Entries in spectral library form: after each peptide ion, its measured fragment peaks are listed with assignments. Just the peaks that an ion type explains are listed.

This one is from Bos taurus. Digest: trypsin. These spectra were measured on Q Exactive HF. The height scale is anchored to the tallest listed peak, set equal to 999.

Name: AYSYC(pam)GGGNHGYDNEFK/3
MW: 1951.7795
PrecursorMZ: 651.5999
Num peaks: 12
136.08 977 imm. Y
147.11 188 y1+
207.11 999 a2+
235.11 304 b2+
294.18 237 y2+
304.13 148 b3-H2O+
647.77 173 y12++
734.80 358 y13++
816.33 145 y14++
851.33 138 y15-NH3++
859.84 272 y15++
872.37 125 y7+
Match probability: 99%

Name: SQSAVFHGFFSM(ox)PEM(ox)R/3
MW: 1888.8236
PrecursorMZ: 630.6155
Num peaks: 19
175.12 178 y1+
198.09 133 b2-H2O+
199.07 297 b2-NH3+
216.10 999 b2+
274.63 196 y4++
303.13 144 b3+
322.15 162 y2+
384.20 117 int. VFH
484.25 438 y4-CH4SO+
548.25 578 y4+
603.77 207 y10-CH4SO++
635.77 247 y10++
677.30 139 y11-CH4SO++
709.31 121 y11++
782.32 164 y6+
828.87 111 y14-H2O++
837.87 486 y14++
929.38 129 y7+
1133.47 309 y9+
Match probability: 99%

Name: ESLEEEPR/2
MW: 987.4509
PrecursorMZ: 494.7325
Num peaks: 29
70.07 109 imm. P
84.04 65 imm. E-H2O
86.10 999 imm. L/I
102.06 180 a1+
112.09 19 imm. R-NH3
129.11 22 imm. R
173.13 109 int. SL-CO
175.12 84 y1+
183.11 24 int. SL-H2O
189.09 78 a2+
199.07 89 b2-H2O+
201.12 103 int. SL
215.14 52 int. LE-CO
217.08 57 b2+
241.08 48 int. EE-H2O
243.13 93 int. LE
255.14 52 y2-NH3+
259.09 33 int. EE
272.17 443 y2+
312.15 63 b3-H2O+
383.20 22 y3-H2O+
386.69 26 y6++
401.21 129 y3+
441.20 29 b4-H2O+
512.25 47 y4-H2O+
530.26 327 y4+
641.29 98 y5-H2O+
659.30 316 y5+
772.38 78 y6+
Match probability: 99%